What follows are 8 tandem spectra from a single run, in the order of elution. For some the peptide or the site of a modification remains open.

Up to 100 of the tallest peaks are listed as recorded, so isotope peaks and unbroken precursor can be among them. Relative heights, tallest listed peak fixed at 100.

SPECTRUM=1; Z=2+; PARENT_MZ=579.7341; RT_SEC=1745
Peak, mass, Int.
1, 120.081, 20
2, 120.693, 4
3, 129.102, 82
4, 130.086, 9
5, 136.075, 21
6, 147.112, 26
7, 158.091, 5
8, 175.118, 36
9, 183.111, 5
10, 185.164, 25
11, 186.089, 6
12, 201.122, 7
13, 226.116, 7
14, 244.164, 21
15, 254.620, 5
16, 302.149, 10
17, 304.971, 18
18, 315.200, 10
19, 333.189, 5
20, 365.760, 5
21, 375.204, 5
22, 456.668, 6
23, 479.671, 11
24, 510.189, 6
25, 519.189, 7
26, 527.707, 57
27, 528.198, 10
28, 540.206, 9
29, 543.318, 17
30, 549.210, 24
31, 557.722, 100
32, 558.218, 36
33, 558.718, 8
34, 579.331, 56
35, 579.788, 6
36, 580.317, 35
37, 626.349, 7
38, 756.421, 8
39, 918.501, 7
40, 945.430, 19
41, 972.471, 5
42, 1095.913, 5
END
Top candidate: unknown

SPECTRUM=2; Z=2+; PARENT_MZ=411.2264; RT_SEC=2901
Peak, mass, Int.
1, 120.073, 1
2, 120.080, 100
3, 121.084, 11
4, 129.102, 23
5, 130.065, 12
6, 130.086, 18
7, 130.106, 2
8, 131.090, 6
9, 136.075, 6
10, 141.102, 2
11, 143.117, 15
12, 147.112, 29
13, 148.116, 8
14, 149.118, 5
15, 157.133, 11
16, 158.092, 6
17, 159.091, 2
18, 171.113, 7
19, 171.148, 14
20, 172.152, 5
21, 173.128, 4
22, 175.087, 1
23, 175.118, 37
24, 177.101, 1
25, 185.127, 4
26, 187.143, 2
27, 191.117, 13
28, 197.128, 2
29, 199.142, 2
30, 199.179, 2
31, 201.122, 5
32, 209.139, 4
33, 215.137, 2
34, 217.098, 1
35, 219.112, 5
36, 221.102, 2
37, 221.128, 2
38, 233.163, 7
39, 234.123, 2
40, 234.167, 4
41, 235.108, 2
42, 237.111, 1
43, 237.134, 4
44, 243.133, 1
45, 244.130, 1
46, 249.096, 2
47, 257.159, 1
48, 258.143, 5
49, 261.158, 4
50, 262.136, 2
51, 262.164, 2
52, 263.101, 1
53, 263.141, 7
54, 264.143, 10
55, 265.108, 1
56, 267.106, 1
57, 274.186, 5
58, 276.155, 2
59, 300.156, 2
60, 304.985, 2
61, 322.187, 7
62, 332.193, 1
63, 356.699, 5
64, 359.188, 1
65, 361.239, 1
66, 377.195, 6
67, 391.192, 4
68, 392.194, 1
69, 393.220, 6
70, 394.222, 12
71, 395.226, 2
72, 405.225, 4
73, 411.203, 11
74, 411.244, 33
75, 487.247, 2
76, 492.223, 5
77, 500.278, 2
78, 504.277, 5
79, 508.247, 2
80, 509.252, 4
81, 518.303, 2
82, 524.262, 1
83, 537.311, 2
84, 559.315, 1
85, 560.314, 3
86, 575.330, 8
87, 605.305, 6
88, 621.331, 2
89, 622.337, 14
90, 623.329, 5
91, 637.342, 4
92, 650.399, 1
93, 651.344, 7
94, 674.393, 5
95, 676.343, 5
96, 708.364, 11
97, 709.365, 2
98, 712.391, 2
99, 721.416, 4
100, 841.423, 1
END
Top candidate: LGFLSER - moderate, 75% or LGFETVR - very weak, 20%
More than one sequence is compatible with the scan.
Marked peaks for the leading candidate: 120.080 (F immonium) | 175.118 (y1+) | 143.117 (a2+) | 121.084 (F immonium 13C) | 708.364 (y6+) | 171.113 (b2+) | 651.344 (y5+) | 158.092 (y1-NH3+) | 504.277 (y4+) | 391.192 (y3+) | 709.365 (y6+ 13C) | 518.303 (b5+) | 487.247 (y4-NH3+) | 500.278 (b5-H2O+) | 392.194 (y3+ 13C) | 244.130 (y4-NH3++)

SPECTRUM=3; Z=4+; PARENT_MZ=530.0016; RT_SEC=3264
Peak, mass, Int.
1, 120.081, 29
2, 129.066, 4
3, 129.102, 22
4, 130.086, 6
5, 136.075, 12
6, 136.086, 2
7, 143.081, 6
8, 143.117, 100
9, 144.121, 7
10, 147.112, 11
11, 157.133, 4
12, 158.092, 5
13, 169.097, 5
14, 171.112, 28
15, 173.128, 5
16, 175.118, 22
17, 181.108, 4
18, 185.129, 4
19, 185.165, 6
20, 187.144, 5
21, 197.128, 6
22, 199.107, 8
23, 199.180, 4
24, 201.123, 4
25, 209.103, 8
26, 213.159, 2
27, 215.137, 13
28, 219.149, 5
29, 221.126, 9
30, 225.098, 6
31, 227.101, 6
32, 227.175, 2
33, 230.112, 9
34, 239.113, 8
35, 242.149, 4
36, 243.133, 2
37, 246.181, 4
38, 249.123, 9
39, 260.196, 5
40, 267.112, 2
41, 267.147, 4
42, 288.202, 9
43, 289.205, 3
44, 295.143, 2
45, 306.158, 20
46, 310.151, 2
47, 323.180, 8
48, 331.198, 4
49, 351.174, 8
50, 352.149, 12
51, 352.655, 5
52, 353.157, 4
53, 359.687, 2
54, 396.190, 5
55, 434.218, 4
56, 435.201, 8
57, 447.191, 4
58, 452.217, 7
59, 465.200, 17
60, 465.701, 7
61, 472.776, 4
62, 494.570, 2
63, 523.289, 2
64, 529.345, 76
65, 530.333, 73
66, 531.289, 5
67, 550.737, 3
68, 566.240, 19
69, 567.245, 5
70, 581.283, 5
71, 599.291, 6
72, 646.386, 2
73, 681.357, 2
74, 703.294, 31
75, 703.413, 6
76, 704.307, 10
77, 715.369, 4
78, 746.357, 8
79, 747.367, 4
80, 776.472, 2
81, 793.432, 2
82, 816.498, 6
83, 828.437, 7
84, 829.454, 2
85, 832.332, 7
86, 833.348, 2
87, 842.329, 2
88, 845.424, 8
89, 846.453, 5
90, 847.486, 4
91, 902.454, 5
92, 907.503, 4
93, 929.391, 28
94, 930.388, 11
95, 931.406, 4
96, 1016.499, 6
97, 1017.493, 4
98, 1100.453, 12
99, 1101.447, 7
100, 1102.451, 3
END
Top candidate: no reliable match

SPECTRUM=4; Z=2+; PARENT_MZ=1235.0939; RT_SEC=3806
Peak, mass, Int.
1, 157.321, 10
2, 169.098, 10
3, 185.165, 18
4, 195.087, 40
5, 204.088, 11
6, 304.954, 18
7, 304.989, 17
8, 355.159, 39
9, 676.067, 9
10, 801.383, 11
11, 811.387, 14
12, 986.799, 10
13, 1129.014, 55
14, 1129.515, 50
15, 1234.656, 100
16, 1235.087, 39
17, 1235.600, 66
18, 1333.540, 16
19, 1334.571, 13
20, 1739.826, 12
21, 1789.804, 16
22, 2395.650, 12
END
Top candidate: no reliable match

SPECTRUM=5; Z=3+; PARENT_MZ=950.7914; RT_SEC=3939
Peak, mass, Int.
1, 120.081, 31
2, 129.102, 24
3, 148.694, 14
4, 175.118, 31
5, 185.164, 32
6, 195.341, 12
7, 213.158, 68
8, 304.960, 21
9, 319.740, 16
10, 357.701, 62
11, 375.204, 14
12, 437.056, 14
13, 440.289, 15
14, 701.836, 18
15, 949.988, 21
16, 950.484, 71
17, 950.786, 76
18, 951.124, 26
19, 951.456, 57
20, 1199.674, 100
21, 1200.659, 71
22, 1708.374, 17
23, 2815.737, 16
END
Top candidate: none found

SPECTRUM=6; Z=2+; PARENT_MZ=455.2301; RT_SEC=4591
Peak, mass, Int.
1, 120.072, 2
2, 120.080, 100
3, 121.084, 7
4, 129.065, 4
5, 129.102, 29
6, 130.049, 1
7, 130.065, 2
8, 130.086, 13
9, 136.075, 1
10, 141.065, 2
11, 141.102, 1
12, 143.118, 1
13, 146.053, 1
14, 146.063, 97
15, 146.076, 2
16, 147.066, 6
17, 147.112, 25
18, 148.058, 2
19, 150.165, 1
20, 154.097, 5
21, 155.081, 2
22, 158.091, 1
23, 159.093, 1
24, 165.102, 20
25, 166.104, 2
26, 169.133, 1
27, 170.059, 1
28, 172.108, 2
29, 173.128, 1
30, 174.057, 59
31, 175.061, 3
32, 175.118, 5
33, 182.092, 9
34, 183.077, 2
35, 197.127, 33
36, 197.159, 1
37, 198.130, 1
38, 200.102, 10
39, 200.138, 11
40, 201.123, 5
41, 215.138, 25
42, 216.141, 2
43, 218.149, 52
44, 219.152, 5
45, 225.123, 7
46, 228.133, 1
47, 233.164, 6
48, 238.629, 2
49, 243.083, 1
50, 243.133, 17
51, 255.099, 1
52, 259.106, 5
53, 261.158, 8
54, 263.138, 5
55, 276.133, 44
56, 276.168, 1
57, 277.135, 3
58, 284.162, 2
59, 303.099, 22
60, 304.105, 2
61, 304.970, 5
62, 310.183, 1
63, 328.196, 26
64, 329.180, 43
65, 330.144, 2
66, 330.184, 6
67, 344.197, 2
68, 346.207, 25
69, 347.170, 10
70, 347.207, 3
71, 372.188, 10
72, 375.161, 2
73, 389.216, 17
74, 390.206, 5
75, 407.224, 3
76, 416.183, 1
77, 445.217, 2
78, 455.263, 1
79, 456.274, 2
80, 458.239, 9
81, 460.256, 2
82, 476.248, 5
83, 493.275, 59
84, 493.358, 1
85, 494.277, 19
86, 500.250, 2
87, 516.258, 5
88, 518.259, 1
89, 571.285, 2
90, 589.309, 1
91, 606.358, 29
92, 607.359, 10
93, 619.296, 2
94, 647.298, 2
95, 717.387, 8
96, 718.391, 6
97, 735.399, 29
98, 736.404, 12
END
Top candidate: unknown

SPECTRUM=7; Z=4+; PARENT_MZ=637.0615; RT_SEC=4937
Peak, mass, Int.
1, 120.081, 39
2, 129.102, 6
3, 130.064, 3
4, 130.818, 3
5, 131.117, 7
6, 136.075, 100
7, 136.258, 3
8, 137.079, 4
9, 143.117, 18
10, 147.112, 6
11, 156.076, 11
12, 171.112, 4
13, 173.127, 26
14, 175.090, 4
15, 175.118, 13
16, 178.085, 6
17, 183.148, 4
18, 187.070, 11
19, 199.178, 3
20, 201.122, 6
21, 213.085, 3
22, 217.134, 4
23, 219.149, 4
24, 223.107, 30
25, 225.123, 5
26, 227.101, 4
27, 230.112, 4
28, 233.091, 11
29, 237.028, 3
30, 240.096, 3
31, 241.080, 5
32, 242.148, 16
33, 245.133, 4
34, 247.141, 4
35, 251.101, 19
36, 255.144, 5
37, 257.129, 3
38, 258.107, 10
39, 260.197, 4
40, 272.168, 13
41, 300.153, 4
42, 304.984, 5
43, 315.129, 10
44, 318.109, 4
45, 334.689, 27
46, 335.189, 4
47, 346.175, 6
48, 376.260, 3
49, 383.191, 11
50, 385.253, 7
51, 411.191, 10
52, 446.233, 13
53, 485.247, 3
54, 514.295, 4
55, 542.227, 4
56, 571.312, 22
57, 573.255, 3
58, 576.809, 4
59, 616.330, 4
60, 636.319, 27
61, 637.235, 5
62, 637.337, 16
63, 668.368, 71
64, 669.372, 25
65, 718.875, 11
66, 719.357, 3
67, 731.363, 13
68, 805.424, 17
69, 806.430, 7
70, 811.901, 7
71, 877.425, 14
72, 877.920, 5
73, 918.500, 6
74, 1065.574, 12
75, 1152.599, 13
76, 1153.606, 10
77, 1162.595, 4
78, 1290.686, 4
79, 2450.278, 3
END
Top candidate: unknown

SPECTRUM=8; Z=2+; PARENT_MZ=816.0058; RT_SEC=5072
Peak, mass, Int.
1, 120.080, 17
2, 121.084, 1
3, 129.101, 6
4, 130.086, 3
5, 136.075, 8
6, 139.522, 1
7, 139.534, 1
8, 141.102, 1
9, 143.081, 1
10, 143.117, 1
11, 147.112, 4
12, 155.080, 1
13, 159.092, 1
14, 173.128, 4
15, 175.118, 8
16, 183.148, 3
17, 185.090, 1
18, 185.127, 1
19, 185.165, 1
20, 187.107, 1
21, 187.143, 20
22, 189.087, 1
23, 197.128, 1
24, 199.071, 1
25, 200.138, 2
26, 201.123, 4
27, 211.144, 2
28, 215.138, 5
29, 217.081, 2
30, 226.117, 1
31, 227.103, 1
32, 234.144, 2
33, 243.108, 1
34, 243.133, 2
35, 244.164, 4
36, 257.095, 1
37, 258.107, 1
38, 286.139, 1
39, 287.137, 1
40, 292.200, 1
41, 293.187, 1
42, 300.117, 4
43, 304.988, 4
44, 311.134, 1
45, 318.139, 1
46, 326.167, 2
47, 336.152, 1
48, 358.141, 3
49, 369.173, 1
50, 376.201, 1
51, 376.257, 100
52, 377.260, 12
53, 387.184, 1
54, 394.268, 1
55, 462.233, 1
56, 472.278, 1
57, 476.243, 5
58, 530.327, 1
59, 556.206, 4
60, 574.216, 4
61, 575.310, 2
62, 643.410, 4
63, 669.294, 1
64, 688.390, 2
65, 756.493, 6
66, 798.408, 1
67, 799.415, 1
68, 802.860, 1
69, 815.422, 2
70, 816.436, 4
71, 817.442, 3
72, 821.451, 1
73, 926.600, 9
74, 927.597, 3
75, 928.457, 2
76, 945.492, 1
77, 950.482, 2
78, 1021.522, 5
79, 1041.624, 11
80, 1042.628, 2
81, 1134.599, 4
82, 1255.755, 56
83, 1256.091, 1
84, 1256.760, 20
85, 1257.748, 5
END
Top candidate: no confident match

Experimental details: The material is from Mus musculus. For digestion, trypsin was used. Measured on Q Exactive HF (HCD).